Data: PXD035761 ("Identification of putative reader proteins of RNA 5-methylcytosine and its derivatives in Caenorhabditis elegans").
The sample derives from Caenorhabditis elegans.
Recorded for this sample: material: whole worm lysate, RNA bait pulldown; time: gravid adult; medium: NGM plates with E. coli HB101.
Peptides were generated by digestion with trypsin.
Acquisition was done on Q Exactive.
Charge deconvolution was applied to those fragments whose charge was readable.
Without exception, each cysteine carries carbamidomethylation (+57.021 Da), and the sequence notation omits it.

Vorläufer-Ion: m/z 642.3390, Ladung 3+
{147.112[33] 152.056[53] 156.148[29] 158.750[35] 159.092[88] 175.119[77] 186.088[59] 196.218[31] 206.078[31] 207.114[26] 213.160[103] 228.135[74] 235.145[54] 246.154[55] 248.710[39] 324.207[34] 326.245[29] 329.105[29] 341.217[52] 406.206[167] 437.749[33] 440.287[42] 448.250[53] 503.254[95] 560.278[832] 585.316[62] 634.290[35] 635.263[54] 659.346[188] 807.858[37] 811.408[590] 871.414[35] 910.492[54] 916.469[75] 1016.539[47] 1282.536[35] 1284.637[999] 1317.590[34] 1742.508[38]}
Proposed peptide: KIEESLDTVVPEHGPFK (90%)
Modified residues: none | Monoisotopic mass: 1923.9942 Da | Intensity explained: 23% | Order not fixed by the main ion series: K1-T8, P11-E12, G14-F16
Fragment matches:
147.11  y1+
406.21  y7++
448.25  y4+
585.32  y5+
811.41  y7+
910.49  y8+
916.47  b8+